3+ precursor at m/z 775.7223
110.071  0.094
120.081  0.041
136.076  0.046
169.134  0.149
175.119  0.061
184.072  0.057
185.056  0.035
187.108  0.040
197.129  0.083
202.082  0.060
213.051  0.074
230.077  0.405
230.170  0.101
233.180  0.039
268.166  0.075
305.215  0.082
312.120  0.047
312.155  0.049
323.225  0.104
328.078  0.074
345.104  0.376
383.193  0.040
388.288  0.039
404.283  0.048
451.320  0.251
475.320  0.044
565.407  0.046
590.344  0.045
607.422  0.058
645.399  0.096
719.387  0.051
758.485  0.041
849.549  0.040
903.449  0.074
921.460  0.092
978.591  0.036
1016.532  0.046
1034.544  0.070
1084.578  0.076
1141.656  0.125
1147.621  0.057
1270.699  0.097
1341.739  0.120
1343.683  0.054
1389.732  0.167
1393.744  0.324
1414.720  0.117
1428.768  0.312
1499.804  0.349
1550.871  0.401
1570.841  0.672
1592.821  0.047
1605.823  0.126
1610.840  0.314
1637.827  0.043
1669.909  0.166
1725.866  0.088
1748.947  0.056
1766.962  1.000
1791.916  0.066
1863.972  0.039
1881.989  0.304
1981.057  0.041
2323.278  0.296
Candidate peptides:
1. NDDVDPVAASAEYELEK[+304.2071]R (99%)
Calculated monoisotopic mass: 2324.1457 Da; Error: -0.3 ppm; Matched intensity: 58%; Backbone bonds with an ion: 15 of 17; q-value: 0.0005; Taxon: Rattus norvegicus; Neutral mass: 2324.145 Da; Order not shown by the fragments: N1-D2, L15-E16
Ion assignments:
136.076  imm Y
169.134  PV-CO internal
175.119  y1
197.129  PV internal
202.082  a2
213.051  b2-NH3
230.077  b2
268.166  PVA internal
305.215  cleaved tag
312.155  VDP internal
328.078  b3-NH3
345.104  b3
383.193  DPVA internal
607.422  y2
849.549  y4
978.591  y5
1141.656  y6
1270.699  y7
1341.739  y8
1428.768  y9
1499.804  y10
1570.841  y11
1669.909  y12
1748.947  y13-H2O
1766.962  y13
1863.972  y14-H2O
1881.989  y14
1981.057  y15

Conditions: The sample was taken from Rattus norvegicus. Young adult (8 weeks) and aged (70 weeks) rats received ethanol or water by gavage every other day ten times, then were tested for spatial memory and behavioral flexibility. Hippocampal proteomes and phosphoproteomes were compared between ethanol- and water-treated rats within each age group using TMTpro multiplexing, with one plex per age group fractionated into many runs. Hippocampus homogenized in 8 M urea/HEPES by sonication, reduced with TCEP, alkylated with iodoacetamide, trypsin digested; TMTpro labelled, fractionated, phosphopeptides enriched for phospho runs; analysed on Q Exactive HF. Digestion enzyme: trypsin. Source instrument: Q Exactive HF.